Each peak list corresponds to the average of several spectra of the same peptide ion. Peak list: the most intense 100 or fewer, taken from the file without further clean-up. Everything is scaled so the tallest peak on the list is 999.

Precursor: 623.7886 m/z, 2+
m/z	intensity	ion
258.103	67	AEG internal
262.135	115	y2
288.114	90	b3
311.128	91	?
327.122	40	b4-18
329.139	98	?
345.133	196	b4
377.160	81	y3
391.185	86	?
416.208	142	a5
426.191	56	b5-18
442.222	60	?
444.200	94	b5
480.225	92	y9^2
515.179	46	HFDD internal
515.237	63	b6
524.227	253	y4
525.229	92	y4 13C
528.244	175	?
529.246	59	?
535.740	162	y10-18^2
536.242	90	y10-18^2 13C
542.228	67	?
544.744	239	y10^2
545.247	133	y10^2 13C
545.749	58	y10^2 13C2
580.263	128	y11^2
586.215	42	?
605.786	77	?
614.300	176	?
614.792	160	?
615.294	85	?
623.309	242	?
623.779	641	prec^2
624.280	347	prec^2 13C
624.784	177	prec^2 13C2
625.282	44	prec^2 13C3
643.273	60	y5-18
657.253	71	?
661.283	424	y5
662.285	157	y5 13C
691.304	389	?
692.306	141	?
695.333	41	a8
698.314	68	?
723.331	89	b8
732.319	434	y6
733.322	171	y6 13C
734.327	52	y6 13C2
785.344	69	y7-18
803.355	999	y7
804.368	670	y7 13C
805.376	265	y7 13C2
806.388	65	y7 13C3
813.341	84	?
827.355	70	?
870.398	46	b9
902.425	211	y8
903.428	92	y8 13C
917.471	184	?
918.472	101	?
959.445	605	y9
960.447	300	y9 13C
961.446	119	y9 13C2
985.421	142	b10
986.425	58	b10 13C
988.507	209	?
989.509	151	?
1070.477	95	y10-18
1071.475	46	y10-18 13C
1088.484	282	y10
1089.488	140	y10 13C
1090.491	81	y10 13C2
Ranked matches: {"SAEGVAAHFDDK": "99%"}
Chemical formula: C53H79N15O20 | Share of listed intensity explained: 76% | Backbone bonds with an ion: 10 of 11

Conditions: Species sampled: Zea mays. Method used for fragmentation: CID.